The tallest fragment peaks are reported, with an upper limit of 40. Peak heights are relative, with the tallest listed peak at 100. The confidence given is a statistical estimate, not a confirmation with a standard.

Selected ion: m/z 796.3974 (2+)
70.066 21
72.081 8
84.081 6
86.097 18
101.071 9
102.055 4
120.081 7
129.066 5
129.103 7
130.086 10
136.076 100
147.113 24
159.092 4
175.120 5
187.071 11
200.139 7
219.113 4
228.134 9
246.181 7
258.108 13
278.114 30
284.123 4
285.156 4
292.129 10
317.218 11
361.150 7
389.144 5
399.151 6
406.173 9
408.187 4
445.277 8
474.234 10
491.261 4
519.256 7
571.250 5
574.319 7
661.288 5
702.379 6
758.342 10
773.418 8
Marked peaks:
* 72.081 = imm. V
* 84.081 = imm. K-NH3
* 86.097 = imm. L/I
* 101.071 = a2
* 102.055 = imm. E
* 129.066 = b2
* 129.103 = y1-H2O
* 130.086 = y1-NH3
* 136.076 = imm. Y
* 147.113 = y1
* 159.092 = imm. W
* 200.139 = int. NL-CO
* 228.134 = int. NL
* 246.181 = y2
* 258.108 = int. QE
* 278.114 = int. YN
* 292.129 = b3
* 317.218 = y3
* 389.144 = b4-NH3
* 406.173 = b4
* 445.277 = y4
* 491.261 = a5
* 519.256 = b5
* 574.319 = y5
* 702.379 = y6
* 773.418 = y7
Assignment: GAYNLNWAQEQAVK
Probability: 0.99
Mods: none; Calculated monoisotopic mass: 1590.7791 Da; Cleavages seen: 11 of 13; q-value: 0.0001; Precursor neutral mass: 1590.780 Da; Order not shown by the fragments: G1-A2, N6-W7

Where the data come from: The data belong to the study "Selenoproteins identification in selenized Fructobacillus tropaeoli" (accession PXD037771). Source organism: Fructobacillus tropaeoli. Conditions of this sample: strain: CRL 2034; material: cell-free extract; medium: MRSf; time: 24 h growth; extract: size-exclusion chromatography selenium peak fraction, trypsin digest. The proteins underwent trypsin digestion. Instrument = Q Exactive HF; fragmentation = HCD.